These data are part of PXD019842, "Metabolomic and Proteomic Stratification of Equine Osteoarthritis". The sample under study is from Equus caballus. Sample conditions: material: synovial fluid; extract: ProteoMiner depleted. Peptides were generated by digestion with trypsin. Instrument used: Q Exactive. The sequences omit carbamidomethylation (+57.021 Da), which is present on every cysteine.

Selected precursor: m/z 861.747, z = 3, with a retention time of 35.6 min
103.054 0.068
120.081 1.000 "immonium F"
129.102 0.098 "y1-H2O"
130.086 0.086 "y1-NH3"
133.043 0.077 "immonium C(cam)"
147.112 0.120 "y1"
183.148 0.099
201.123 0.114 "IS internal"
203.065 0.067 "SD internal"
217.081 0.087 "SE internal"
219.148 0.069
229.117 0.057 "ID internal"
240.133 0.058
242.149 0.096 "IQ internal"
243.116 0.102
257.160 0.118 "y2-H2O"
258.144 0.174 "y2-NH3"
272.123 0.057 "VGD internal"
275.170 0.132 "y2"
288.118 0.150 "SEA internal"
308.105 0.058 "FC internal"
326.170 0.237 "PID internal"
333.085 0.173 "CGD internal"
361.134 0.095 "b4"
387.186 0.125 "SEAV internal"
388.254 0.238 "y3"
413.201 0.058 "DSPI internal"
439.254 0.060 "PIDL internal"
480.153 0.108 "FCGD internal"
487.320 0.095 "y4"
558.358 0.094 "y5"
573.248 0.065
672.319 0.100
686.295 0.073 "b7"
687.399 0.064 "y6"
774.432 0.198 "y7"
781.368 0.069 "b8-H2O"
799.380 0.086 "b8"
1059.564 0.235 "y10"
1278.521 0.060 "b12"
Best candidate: ASDSPIDLFCGDFVGDISEAVIQK
How sure: firm
Formula: C113H175N27O40S
Matched intensity: 89%
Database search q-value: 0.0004
Precursor neutral mass: 2582.219 Da